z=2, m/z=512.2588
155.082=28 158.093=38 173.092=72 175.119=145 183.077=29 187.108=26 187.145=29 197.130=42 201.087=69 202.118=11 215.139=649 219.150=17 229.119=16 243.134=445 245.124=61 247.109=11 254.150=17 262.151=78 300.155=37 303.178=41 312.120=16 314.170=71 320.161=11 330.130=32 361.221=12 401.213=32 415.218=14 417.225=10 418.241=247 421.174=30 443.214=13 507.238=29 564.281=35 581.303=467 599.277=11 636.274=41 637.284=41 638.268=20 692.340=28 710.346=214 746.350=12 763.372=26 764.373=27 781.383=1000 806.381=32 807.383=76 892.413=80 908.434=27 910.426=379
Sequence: IEAEYGVSR [near certain, 99%]
Formula: C44H70N12O16; Share of listed intensity explained: 88%; Backbone bonds with an ion: 8 of 8; Protein match: Lytic murein transglycosylase (SPO3226, Q5LNH9); Location: 103-111; Precursor neutral mass: 1022.503 Da; Order not fixed by the main ion series: none
Explained peaks: 781.383 is y7; 215.139 is a2; 581.303 is y5; 243.134 is b2; 910.426 is y8; 418.241 is y4; 710.346 is y6; 175.119 is y1; 892.413 is y8-H2O; 262.151 is y2; 173.092 is int. EA-CO; 314.170 is b3; 201.087 is int. EA; 245.124 is y2-NH3; 158.093 is y1-NH3; 564.281 is y5-NH3; 401.213 is y4-NH3; 330.130 is int. EAE; 421.174 is int. AEYG; 183.077 is int. EA-H2O; 692.340 is y6-H2O; 763.372 is y7-H2O; 187.108 is int. VS; 312.120 is int. EAE-H2O; 415.218 is a4; 443.214 is b4; 361.221 is y3; 320.161 is int. YGV

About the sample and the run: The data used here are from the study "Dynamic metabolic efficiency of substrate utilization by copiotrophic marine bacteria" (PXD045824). Organisms in this study: Alteromonas macleodii and Ruegeria pomeroyi DSS-3. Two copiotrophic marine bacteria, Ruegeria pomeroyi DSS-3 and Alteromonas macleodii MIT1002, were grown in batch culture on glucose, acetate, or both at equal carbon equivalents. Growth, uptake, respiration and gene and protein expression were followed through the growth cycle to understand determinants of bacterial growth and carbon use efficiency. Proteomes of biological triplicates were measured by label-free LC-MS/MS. Sample details: strain: DSS-3; material: cells; medium: acetate. The protein sample was treated with trypsin for digestion. Instrument | Orbitrap Fusion.